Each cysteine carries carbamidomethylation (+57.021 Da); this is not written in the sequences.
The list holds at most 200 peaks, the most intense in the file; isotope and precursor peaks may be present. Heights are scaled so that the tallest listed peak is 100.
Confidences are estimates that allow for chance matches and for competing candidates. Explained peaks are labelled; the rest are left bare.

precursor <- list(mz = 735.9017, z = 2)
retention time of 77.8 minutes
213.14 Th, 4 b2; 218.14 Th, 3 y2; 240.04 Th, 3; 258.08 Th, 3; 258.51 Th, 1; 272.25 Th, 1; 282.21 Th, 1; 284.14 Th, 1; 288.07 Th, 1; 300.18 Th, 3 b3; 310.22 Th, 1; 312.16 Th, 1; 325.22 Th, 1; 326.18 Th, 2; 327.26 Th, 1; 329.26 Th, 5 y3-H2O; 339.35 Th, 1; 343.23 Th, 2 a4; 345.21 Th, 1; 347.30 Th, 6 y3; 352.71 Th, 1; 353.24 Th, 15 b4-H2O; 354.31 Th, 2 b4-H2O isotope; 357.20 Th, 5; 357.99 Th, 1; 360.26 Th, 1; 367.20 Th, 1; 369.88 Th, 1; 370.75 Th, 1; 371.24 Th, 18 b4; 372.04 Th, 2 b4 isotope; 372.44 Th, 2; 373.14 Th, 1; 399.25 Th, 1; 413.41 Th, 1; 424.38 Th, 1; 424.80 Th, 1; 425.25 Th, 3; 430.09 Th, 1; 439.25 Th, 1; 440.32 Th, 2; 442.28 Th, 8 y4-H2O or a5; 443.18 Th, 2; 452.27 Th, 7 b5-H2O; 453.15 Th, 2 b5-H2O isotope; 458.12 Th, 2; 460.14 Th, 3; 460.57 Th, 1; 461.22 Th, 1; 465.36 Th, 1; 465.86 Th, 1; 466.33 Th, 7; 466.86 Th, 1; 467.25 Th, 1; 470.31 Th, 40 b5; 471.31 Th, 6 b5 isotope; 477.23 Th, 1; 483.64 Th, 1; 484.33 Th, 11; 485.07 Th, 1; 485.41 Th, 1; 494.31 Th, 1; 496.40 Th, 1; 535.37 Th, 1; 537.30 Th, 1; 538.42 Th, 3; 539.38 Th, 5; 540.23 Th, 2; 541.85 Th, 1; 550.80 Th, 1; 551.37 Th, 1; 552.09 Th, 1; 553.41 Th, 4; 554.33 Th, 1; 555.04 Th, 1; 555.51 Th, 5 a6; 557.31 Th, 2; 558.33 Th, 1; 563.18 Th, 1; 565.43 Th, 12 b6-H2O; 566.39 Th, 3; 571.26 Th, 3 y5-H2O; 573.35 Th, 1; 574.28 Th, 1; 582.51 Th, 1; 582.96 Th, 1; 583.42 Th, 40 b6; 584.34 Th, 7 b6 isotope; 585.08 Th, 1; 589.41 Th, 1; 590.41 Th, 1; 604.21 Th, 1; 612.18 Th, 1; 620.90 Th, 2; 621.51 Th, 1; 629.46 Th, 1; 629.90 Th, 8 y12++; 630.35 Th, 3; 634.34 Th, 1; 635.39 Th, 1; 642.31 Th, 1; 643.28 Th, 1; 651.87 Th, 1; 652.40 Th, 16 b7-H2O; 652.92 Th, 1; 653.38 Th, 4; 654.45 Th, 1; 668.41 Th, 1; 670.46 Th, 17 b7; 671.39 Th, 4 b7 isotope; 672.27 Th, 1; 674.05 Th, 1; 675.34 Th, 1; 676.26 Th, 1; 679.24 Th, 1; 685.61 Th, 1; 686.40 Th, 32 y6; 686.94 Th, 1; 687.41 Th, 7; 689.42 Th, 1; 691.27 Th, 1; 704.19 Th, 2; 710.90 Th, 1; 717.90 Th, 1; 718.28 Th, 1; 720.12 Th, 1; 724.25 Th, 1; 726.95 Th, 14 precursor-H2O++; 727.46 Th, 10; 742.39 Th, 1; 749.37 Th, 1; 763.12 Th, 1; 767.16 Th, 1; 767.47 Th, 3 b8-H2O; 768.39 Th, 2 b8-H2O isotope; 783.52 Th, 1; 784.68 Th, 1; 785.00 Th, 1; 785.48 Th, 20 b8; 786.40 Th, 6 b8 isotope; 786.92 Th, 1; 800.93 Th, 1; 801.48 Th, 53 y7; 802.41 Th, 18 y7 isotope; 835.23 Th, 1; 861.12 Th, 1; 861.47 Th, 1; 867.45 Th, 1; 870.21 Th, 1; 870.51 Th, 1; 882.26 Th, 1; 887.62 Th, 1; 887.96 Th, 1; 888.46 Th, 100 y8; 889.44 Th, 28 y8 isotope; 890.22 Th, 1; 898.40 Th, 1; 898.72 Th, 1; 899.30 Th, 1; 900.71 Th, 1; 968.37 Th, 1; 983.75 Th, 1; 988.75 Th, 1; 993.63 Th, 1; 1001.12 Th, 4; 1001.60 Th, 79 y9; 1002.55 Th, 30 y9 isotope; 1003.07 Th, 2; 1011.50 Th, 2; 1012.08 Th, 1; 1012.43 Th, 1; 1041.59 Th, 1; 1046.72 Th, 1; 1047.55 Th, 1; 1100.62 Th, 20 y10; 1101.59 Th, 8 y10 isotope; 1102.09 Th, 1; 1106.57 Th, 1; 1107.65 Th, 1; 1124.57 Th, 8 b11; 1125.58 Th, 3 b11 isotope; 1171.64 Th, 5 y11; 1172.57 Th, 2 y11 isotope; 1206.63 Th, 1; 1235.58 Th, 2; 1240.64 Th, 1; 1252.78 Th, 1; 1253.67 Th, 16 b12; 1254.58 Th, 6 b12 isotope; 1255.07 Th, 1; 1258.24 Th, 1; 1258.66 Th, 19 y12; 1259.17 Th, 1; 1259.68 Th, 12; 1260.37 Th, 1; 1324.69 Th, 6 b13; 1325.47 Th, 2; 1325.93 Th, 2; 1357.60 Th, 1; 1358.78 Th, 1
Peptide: IVSAVLSDPELEAK
Confidence: 99%
Formula: C65H111N15O23 | Calculated monoisotopic mass: 1469.7977 Da | Mass error: -6.0 ppm | Cleavages seen: 10 of 13 | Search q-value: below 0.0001 | Protein's organism: Prymnesium parvum | Observed mass: 1469.789 Da

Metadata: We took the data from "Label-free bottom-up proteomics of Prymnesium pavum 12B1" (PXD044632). The material is from Prymnesium parvum. Conditions of this sample: strain: 12B1; material: lyophilized cell pellet; extract: tryptic peptides (urea/SDS lysate). Enzyme: trypsin. Spectra were recorded on Orbitrap Fusion using CID fragmentation. Low-resolution MS/MS; allow 0.5 m/z on fragment masses.